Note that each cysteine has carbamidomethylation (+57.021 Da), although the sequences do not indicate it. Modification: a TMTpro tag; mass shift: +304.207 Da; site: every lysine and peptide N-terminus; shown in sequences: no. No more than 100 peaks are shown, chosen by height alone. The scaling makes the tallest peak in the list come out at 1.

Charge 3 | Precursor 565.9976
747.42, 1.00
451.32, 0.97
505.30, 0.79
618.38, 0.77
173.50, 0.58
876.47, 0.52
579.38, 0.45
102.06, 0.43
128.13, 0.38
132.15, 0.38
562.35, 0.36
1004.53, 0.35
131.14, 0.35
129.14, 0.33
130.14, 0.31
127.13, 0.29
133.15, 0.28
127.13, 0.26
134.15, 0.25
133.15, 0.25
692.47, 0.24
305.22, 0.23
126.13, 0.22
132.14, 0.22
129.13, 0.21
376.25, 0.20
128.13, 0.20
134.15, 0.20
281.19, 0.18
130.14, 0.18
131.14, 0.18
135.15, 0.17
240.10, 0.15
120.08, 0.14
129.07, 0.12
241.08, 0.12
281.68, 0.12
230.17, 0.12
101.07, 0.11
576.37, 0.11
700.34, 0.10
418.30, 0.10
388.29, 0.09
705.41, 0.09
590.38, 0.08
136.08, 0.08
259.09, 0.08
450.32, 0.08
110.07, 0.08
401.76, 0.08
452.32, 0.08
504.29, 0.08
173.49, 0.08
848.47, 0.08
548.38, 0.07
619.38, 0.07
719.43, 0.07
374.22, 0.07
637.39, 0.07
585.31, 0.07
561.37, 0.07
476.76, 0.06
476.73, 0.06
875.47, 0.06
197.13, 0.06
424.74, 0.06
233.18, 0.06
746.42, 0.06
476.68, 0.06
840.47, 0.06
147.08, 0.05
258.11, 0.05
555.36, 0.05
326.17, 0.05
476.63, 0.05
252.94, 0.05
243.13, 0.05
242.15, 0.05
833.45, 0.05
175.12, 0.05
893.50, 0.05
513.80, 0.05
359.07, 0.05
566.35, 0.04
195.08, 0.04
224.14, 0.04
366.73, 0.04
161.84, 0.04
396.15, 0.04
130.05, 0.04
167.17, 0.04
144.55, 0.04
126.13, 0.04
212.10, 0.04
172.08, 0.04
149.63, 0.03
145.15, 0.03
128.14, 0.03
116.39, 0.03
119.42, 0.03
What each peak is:
mz,ion
101.07,immonium Q
102.06,immonium E
126.13,reporter ion
126.13,reporter ion
127.13,reporter ion
127.13,reporter ion
128.13,reporter ion
128.13,reporter ion
128.14,reporter ion
129.13,reporter ion
129.14,reporter ion
130.14,reporter ion
130.14,reporter ion
131.14,reporter ion
131.14,reporter ion
132.14,reporter ion
132.15,reporter ion
133.15,reporter ion
133.15,reporter ion
134.15,reporter ion
134.15,reporter ion
135.15,reporter ion
240.10,int(EQ-H2O)
241.08,int(EE-H2O)
242.15,int(QL)
243.13,int(EL)
258.11,int(EQ)
259.09,int(EE)
281.68,y2-NH3²⁺
305.22,tag ion
376.25,b1
451.32,y1
452.32,y1 iso1
505.30,b2
561.37,y2-H2O
562.35,y2-NH3
579.38,y2
590.38,a3
618.38,b3
692.47,y3
719.43,a4
747.42,b4
848.47,a5
876.47,b5
1004.53,b6
Rank 1: AELEEQLQK
Probability: 99%
Alternatives: none
PTMs: only the fixed ones
Formula: C62[13C]14H128N14[15N]4O24
Calculated mass: 1694.9700 Da
Precursor error: +0.6 ppm
Intensity explained: 75%
Protein: Pericentrin (Pcnt, P48725)
Order taken from the database: none

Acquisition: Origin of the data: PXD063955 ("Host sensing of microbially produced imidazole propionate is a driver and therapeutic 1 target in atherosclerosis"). The sample was taken from Mus musculus. Proteins were digested with trypsin. Tandem mass spectra were obtained on Orbitrap Fusion by means of HCD fragmentation.